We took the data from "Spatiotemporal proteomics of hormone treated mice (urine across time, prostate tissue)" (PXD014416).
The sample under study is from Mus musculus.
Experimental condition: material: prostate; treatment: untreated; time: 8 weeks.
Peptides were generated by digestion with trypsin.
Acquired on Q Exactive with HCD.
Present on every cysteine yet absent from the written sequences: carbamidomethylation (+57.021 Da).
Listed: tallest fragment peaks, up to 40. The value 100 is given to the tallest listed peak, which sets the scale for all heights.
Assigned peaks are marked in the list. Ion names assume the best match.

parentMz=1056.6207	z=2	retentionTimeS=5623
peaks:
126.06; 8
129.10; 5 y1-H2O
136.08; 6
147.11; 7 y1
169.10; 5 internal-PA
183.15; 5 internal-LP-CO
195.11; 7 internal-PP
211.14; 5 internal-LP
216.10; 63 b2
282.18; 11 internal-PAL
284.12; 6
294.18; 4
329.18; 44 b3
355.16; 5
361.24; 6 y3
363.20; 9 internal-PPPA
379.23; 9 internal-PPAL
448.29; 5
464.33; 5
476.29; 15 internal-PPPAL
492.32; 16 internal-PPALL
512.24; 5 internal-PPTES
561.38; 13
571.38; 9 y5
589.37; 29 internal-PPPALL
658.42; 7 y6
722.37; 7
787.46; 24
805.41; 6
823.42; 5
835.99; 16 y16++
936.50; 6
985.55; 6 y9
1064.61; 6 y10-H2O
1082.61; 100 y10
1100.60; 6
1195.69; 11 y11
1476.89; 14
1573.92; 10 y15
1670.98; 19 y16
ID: SQLLPPPALLPPTESPITIK [99%]
Modified residues: none
Theoretical neutral mass: 2111.2242 Da
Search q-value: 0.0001
Protein match: TRPM8 channel-associated factor 3 (Tcaf3, Q6QR59)
Location: 507-526
Observed mass: 2111.227 Da